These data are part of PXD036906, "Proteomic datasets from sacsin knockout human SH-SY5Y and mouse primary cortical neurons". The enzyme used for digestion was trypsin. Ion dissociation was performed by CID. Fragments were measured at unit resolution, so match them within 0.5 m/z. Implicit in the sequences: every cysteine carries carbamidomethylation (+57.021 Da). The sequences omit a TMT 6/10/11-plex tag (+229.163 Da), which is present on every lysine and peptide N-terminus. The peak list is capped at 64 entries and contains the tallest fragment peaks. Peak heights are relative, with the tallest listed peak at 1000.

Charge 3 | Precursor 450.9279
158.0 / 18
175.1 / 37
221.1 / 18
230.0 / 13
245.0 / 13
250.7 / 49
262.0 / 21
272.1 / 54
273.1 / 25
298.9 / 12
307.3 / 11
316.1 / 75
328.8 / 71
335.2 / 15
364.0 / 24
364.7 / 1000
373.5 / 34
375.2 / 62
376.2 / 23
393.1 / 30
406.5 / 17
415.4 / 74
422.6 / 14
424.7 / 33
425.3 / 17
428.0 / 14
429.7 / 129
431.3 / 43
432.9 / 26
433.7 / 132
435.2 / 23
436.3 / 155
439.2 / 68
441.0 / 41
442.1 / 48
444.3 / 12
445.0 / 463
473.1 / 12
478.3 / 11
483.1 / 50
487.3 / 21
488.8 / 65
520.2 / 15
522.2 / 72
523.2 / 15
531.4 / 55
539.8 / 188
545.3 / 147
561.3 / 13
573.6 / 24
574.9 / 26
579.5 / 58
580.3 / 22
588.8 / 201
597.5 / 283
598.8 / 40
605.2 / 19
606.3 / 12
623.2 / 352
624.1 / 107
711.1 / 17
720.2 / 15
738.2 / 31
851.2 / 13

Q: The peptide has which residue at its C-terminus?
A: Arginine, i.e. R.

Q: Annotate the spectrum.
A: 175.1 (y1 +R) | 262.0 (y2 +S) | 375.2 (y3 +L) | 522.2 (y4 +F) | 623.2 (y5 +T) | 738.2 (y6 +D) | 364.7 (b4++) | 415.4 (b5++ +T) | 488.8 (b6++ +F) | 545.3 (b7++ +L) | 588.8 (b8++ +S) | 316.1 (a1) | 445.0 (precursor-H2O+++) | 523.2 (y4 iso1) | 624.1 (y5 iso1)

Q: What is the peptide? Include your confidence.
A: NRLDTFLSR
Assignment confidence: 99%

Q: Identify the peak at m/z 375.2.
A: Ion y3 is the peak at m/z 375.2: the last 3 residues (LSR), charge 1+.

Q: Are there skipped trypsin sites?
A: 1 missed: after R2.

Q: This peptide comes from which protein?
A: Inositol polyphosphate 1-phosphatase (Inpp1, P49442), residues 376 to 384.

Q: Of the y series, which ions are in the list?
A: y1, y2, y3, y4, y5 and y6.